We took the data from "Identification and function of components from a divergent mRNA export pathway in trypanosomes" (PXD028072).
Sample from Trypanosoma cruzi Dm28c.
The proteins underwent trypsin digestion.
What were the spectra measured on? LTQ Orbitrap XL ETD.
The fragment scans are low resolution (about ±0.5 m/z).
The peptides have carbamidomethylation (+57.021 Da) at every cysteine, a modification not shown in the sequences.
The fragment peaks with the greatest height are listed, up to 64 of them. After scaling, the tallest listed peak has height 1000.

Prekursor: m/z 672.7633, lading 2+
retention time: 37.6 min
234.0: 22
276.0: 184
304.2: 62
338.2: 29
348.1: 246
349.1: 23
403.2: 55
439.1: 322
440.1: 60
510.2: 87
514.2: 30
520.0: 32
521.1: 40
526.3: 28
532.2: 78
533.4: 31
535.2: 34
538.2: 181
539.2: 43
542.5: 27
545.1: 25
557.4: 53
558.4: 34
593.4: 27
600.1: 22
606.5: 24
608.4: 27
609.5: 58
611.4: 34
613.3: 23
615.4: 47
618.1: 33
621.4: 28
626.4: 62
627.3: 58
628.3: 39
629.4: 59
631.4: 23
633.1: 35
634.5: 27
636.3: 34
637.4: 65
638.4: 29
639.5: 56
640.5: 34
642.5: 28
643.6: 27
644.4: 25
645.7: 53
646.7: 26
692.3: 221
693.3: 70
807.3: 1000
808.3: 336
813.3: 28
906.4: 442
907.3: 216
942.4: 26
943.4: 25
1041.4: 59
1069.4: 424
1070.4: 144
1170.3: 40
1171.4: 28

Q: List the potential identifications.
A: DCYVDCEVER (very strong)

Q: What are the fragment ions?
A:
807.3,y6+
906.4,y7+
1069.4,y8+
808.3,y6+ M+1
439.1,b3+
692.3,y5+
907.3,y7+ M+1
276.0,b2+
538.2,b4+
1070.4,y8+ M+1
510.2,a4+
532.2,y4+
693.3,y5+ M+1
304.2,y2+
440.1,b3+ M+1
1041.4,b8+
403.2,y3+
539.2,b4+ M+1
1170.3,b9+
535.2,y8++
533.4,y4+ M+1
514.2,y4-H2O+
813.3,b6+
1171.4,b9+ M+1
942.4,b7+

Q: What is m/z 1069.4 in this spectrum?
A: m/z 1069.4 corresponds to y8+, i.e. the last 8 residues (YVDCEVER), charge 1+.

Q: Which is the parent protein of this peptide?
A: Retrotransposon hot spot (RHS) protein (TCDM_10966, V5D1U9), residues 414 to 423; it is shared, with other genes numbering 3.

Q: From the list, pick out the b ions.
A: b2, b3, b4, b6, b7, b8 and b9.